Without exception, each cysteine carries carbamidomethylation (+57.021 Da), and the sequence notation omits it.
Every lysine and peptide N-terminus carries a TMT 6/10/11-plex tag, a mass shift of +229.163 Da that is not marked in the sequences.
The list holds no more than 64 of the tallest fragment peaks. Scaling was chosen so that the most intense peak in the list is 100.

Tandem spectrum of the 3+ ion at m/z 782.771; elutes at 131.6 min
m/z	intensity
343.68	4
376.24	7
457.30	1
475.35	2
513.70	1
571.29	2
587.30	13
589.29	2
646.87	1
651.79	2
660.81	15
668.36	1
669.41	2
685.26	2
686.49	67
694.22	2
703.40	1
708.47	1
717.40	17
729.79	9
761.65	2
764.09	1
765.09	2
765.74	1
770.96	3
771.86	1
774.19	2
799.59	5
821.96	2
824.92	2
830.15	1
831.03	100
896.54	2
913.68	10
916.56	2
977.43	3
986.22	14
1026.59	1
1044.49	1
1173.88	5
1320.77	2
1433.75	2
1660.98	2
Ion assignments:
376.24,y1+
589.29,y3+
686.49,y4+
343.68,y4++
799.59,y5+
913.68,y6+
1320.77,b9+
660.81,b9++
717.40,b10++
1660.98,b12+
831.03,b12++
986.22,b15++
669.41,y4-NH3+
587.30,b8++ or y8++
Leading candidate: LEVSEEQEFINLPNVK
Posterior probability: 99%
Lower-ranked matches: none close
Molecular formula: C100[13C]8H174N22[15N]2O33 | Matched intensity: 82% | Cleavages seen: 6 of 15 | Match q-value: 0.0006 | From protein: WSKP1 protein (PAPYR_6007, A0ABQ8UGE2) | Position in protein: 46-61 | Neutral mass: 2345.291 Da

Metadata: The analysed material came from Paratrimastix pyriformis. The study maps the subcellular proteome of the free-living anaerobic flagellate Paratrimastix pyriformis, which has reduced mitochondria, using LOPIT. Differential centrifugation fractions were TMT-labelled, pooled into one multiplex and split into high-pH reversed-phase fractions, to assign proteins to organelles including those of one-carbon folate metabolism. Conditions of this sample: material: cells; tmt channels: differential centrifugation subcellular fractions (LOPIT). Protein digestion was performed with trypsin. Instrument: Orbitrap Fusion; fragmentation: CID. Fragments were measured at unit resolution, so match them within 0.5 m/z.